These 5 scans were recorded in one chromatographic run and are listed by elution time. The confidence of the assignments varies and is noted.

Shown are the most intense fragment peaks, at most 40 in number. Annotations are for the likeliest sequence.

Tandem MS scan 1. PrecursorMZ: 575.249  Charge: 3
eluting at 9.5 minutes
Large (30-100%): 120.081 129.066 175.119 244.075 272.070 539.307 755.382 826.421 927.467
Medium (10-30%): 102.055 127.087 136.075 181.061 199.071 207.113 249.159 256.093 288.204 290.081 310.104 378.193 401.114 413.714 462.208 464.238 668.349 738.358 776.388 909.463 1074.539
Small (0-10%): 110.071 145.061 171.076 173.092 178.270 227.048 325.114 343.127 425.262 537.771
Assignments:
* 175.119 = y1 +R
* 288.204 = y2 +L
* 425.262 = y3 +H
* 539.307 = y4 +N
* 668.349 = y5 +E
* 755.382 = y6 +S
* 378.193 = y6 2+
* 826.421 = y7 +A
* 413.714 = y7 2+
* 927.467 = y8 +T
* 464.238 = y8 2+
* 1074.539 = y9 +F
* 537.771 = y9 2+
* 290.081 = b2 +EC[+57.0215]
* 738.358 = y6-NH3
* 909.463 = y8-H2O
* 272.070 = b2-H2O
* 401.114 = b3-H2O
* 102.055 = a1
* 145.061 = int SG
* 173.092 = int TA
* 110.071 = immonium H
* 120.081 = immonium F
Top hit: EC[+57.0215]ESGSFTASENHLR
Confidence in the match: 0.99

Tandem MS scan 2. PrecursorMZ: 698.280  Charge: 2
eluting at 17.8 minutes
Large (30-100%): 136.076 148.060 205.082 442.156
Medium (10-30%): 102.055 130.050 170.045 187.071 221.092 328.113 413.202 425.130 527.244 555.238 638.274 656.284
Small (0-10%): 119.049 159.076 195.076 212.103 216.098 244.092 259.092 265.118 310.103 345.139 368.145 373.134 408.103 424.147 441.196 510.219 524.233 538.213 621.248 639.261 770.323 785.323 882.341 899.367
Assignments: none
Top hit: no peptide assigned

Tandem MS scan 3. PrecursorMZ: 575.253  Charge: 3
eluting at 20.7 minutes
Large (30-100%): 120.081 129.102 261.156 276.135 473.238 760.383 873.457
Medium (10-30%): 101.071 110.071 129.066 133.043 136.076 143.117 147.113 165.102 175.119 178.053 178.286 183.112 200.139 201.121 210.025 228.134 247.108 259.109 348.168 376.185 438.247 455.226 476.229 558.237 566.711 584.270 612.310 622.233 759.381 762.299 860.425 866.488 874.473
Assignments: none
Top hit: unknown

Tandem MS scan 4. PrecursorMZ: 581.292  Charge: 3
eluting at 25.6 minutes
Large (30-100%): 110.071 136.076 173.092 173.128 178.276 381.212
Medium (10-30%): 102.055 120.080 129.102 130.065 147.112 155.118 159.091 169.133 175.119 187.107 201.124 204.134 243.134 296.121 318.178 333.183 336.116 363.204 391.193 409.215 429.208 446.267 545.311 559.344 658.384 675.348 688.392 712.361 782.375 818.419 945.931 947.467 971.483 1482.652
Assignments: none
Top hit: no reliable match

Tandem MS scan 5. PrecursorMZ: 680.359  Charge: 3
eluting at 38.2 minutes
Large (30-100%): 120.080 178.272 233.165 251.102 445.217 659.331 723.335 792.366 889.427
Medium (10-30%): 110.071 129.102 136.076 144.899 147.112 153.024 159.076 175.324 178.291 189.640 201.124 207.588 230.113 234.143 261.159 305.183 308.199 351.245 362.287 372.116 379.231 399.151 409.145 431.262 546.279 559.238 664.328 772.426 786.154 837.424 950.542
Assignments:
* 147.112 = y1 +K
* 234.143 = y2 +S
* 305.183 = y3 +A
* 792.366 = y8
* 889.427 = y9 +P
* 445.217 = y9 2+
* 159.076 = b2 +TG
* 230.113 = b3 +A
* 659.331 = b8
* 772.426 = b9 +L
* 129.102 = y1-H2O
* 308.199 = int LPP
* 379.231 = int ALPP
* 399.151 = int PEGD
Top hit: TGALSTGALPPLAPEGDSVASK
Confidence in the match: 0.90

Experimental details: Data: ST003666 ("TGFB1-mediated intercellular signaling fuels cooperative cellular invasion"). Sample origin: Homo sapiens. The study asks how leader and follower cell subpopulations, isolated from a collectively invading cancer cell population by image-guided selection (SaGA), communicate during cooperative invasion. Conditioned media from the two subpopulations were compared by label-free proteomics to define differences in their secreted proteins. Sample conditions: material: conditioned medium; strain: follower subpopulation. Digest: trypsin. MS/MS on Thermo Orbitrap Fusion Lumos Tribrid, fragmentation by HCD.